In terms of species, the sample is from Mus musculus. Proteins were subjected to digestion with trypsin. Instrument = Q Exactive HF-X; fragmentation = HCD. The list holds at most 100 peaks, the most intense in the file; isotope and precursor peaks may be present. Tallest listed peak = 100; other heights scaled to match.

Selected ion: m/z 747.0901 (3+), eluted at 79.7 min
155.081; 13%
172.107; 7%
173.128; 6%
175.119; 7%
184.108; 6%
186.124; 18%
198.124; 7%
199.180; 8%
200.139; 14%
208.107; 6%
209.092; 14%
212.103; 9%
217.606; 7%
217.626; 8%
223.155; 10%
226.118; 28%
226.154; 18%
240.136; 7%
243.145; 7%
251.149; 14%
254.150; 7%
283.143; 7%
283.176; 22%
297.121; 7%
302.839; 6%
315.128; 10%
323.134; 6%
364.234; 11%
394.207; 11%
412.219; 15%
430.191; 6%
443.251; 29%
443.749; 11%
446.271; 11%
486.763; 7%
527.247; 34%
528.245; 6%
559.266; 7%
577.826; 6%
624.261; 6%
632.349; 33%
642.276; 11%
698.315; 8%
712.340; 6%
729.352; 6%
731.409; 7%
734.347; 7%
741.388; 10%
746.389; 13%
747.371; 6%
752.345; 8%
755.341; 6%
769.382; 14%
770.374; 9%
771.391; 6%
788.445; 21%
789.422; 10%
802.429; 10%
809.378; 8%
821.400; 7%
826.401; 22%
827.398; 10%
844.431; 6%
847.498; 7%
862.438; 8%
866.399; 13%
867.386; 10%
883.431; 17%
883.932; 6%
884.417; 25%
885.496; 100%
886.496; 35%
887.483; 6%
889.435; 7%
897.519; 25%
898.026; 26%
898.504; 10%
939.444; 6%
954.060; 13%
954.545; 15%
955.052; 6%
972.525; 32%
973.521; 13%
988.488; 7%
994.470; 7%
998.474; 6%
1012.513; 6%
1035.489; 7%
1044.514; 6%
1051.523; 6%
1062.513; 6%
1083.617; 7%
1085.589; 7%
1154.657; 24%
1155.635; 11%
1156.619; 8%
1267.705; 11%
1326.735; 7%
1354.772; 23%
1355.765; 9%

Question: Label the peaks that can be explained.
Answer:
885.496: y8
886.496: y8 M+1
632.349: y5
972.525: y9
443.251: y8++
898.026: y17++ M+1
897.519: y17++
1154.657: b12
1354.772: b14
788.445: y7
973.521: y9 M+1
954.060: y18++
446.271: y4
443.749: y8++ M+1
315.128: b4-H2O
802.429: b8
1355.765: b14 M+1
486.763: y9++
731.409: y6
1085.589: y10
1083.617: b11
254.150: internal PGV
175.119: y1
577.826: b12++

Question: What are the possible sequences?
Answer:
1. GSSTLTVRPALALSPGVWASLR - firm, 99%

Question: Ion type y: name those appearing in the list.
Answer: y1, y4, y5, y6, y7, y8, y9, y10, y17 and y18.